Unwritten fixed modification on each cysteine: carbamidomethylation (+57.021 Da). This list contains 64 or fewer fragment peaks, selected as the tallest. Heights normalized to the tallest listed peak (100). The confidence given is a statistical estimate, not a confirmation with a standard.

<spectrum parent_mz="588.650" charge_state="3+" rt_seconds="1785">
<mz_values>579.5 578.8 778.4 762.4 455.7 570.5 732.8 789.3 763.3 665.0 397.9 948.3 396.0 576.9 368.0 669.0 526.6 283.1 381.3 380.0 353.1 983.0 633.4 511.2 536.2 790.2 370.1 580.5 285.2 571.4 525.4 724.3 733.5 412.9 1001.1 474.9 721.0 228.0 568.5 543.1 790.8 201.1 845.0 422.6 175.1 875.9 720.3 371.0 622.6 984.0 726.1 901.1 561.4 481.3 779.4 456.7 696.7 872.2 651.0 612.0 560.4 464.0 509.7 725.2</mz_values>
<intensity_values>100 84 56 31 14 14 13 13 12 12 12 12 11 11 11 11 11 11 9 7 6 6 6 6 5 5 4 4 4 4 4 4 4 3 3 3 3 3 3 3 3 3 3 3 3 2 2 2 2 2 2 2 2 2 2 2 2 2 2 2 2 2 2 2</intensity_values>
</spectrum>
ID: GELQAIGATTLNEYRK
Assignment confidence: 0.90
Alternative assignments: nothing close
Calculated mass: 1762.9214 Da
Explained intensity: 12%
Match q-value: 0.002
Species: Akkermansia muciniphila
Observed mass: 1762.928 Da
Residues whose order the peaks leave open: G1-E2, G7-K16
Explained peaks:
ion	m/z
y2-H2O	285.2
b5-H2O	481.3
y14³⁺	526.6
y10²⁺	576.9
y11²⁺	633.4
y12²⁺	669.0
y13²⁺	732.8
y14²⁺	789.3

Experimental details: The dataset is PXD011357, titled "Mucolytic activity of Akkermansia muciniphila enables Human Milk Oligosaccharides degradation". The sample was sourced from Akkermansia muciniphila ATCC BAA-835. Cleaved with trypsin. MS2 spectra: CID, acquired on LTQ Orbitrap. Fragment tolerance: 0.5 m/z.